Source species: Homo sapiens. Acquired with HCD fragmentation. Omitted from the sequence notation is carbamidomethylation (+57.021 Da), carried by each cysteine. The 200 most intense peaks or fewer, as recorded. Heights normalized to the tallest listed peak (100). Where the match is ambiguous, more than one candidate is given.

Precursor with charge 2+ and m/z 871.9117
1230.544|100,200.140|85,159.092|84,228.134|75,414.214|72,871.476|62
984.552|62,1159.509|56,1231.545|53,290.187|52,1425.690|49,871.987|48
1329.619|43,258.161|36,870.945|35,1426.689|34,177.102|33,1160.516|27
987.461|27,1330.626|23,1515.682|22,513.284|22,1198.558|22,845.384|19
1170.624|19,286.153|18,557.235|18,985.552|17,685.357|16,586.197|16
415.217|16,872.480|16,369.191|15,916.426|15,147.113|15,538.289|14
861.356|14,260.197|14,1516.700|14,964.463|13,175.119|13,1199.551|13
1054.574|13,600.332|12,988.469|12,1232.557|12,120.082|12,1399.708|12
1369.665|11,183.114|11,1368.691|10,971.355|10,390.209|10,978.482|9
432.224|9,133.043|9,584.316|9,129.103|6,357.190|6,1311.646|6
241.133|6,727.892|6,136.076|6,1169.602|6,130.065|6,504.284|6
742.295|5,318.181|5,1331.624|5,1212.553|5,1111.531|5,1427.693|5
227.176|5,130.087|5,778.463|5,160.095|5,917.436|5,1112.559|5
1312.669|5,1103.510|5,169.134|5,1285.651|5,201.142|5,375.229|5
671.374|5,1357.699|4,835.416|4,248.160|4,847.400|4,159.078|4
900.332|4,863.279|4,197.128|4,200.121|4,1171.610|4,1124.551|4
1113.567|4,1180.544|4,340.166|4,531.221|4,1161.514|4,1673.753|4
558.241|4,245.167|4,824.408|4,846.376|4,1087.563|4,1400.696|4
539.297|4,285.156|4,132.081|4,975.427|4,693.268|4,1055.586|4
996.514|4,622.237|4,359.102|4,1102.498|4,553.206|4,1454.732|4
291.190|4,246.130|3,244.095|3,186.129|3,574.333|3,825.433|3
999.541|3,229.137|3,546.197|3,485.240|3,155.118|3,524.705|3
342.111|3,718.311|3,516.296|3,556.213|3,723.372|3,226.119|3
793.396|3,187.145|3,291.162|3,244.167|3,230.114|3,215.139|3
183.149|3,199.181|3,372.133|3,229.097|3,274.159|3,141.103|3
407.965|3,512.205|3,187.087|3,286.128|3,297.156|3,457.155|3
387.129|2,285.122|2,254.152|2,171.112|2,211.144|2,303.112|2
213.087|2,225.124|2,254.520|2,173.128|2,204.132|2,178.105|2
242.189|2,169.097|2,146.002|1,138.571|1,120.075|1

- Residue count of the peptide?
  Its length is 15 residues.

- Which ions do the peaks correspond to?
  {"147.113": "y_1 +K", "260.197": "y_2 +I", "375.229": "y_3 +D", "538.289": "y_4 +Y", "685.357": "y_5 +F", "845.384": "y_6 +C", "916.426": "y_7 +A", "987.461": "y_8 +A", "1102.498": "y_9 +D", "1159.509": "y_10 +G", "1230.544": "y_11 +A", "1329.619": "y_12 +V", "1515.682": "y_13 +W", "228.134": "b_2 +NI", "414.214": "b_3 +W", "513.284": "b_4 +V", "584.316": "b_5 +A", "129.103": "y_1-18", "130.087": "y_1-17", "242.189": "y_2-18", "1212.553": "y_11-18", "200.140": "a_2", "171.112": "internal VA", "244.095": "internal AGD", "258.161": "internal WV-28", "286.153": "internal WV", "303.112": "internal AAC", "357.190": "internal WVA", "586.197": "internal CFYD", "120.082": "Imm-F", "133.043": "Imm-C(cam)", "136.076": "Imm-Y", "159.092": "Imm-W", "160.095": "Imm-W 13C", "201.142": "a_2 13C", "229.137": "b_2 13C", "415.217": "b_3 13C", "539.297": "y_4 13C", "917.436": "y_7 13C", "988.469": "y_8 13C", "1103.510": "y_9 13C", "1160.516": "y_10 13C", "1161.514": "y_10 13C2", "1231.545": "y_11 13C", "1232.557": "y_11 13C2", "1330.626": "y_12 13C", "1331.624": "y_12 13C2"}

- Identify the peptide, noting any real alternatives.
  {"NIWVAGDAACFYDIK": "firm"}

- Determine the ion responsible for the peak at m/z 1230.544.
  That's y_11 at m/z 1230.544, in other words the last 11 residues (AGDAACFYDIK), charge 1+.

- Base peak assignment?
  The signal at m/z 1230.544 corresponds to y_11, namely the last 11 residues (AGDAACFYDIK), charge 1+.

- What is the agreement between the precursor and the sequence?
  Computed m/z 871.9140, giving -2.6 ppm error.